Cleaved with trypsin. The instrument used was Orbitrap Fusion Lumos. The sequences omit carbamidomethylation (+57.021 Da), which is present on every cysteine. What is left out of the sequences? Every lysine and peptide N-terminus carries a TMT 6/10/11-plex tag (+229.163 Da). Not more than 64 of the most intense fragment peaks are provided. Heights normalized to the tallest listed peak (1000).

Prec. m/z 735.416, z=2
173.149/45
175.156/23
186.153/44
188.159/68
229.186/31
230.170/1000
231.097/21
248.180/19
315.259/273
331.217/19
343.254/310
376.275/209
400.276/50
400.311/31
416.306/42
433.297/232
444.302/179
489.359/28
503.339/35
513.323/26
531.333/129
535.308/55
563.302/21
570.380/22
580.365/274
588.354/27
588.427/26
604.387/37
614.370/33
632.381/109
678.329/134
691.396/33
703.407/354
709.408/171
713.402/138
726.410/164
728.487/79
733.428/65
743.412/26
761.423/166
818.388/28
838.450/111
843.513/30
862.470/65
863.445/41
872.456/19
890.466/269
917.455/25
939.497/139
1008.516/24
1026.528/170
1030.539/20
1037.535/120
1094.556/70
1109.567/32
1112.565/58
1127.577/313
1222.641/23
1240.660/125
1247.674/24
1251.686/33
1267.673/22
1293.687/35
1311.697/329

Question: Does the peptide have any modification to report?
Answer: Nope.

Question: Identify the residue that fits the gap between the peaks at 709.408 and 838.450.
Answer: The spacing of 129.042 matches glutamate (E), whose residue mass is 129.043.

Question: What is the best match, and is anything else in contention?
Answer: LTSTEEFGK
Confidence in the match: 99%
Alternatives: -

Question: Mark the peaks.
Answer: 376.28 y1, 433.30 y2, 580.37 y3, 709.41 y4, 838.45 y5, 939.50 y6, 1026.53 y7, 1127.58 y8, 343.25 b1, 444.30 b2, 531.33 b3, 632.38 b4, 761.42 b5, 890.47 b6, 1037.54 b7, 1094.56 b8, 691.40 y4-H2O, 1008.52 y7-H2O, 1109.57 y8-H2O, 513.32 b3-H2O, 614.37 b4-H2O, 743.41 b5-H2O, 872.46 b6-H2O, 315.26 a1, 416.31 a2, 503.34 a3, 604.39 a4, 733.43 a5, 862.47 a6, 726.41 prec-H2O 2+, 231.10 internal-TE, 230.17 intact tag

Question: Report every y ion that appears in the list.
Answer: y1, y2, y3, y4, y5, y6, y7 and y8.

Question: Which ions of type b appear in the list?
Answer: b1, b2, b3, b4, b5, b6, b7 and b8.